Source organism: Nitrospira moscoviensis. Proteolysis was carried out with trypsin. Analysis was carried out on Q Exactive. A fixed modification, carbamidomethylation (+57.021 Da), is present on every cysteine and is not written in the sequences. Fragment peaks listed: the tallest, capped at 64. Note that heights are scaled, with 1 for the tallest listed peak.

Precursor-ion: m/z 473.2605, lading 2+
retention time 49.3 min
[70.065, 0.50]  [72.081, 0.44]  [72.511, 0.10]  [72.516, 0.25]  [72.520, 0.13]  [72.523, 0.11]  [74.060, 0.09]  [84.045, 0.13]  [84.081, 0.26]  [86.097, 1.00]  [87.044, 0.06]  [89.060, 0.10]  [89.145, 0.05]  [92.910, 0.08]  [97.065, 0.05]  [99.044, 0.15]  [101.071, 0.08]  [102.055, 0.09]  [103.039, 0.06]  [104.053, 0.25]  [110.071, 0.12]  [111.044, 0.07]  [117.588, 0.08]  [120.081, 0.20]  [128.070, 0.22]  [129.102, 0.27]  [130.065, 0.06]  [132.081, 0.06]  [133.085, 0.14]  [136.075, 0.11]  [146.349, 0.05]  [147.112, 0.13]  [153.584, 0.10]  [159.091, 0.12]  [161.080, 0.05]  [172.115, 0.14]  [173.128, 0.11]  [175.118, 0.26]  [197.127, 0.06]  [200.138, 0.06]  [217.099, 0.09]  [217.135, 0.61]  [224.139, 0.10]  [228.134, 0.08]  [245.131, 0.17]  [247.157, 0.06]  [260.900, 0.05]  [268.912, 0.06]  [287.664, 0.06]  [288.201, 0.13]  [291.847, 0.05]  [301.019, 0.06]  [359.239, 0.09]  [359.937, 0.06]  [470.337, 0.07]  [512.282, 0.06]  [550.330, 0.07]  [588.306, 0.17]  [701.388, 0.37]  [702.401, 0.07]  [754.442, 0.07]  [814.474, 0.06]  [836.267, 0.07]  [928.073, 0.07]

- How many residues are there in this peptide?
  8 residues long.

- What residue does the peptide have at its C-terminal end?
  Arginine (R)

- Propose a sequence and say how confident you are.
  MLLNDALR
How sure: near certain, 99%

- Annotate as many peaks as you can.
  175.118 y1 +R | 288.201 y2 +L | 359.239 y3 +A | 588.306 y5 +ND | 701.388 y6 +L | 814.474 y7 +L | 245.131 b2 +ML | 217.135 a2 | 86.097 imm L/I | 104.053 imm M

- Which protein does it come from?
  Phosphoenolpyruvate synthase (ppsA, A0A0K2G7D9), residues 517 to 524.

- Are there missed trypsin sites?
  None were missed.